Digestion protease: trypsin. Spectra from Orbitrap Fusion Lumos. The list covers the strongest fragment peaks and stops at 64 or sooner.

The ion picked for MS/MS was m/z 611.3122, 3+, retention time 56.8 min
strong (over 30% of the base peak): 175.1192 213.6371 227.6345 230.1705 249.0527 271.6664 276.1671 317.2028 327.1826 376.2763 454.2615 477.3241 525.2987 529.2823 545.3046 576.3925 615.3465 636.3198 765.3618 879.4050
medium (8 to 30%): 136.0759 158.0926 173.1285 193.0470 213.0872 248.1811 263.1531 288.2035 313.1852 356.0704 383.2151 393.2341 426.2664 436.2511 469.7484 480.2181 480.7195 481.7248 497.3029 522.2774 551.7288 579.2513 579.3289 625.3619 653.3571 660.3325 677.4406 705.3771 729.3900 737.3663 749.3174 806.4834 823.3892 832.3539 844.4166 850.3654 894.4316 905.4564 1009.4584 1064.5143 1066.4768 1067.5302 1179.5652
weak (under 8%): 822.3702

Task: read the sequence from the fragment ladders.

The precursor m/z of 611.3122 at charge 3+ translates to a neutral mass of 1830.915 Da.

Reading from the C-terminal end, the y series starts at water plus a proton (19.018):
y1 376.2763: +357.2585 = K(+229.16)
y2 477.3241: +101.0478 = T
y3 576.3925: +99.0684 = V
y4 677.4406: +101.0481 = T
y5 806.4834: +129.0428 = E
From the final y ion to the full peptide (MH+): 1025.44 = a gap that this step does not resolve

In the b series, reading runs from the N-terminus and begins at a proton (1.007):
b1 393.2341: +392.2268 = Y with the terminal +229.16
b2 522.2774: +129.0433 = E
b3 636.3198: +114.0424 = N
b4 765.3618: +129.0420 = E
b5 879.4050: +114.0432 = N

Given the precursor mass, the b ion at 879.4050 and the y ion at 806.4834 break bonds that are 147.04 apart: M(+15.99)

The matching peptide is (tmt)-YENENM(ox)ETVTK(tmt); 1830.908 Da is its calculated mass.

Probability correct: 0.99
Annotation:
  230.1705 cleaved tag
  477.3241 y2
  376.2763 y1
  576.3925 y3
  765.3618 b4
  636.3198 b3
  879.4050 b5
  677.4406 y4
  136.0759 Y immonium
  393.2341 b1
  522.2774 b2
  737.3663 a4
  806.4834 y5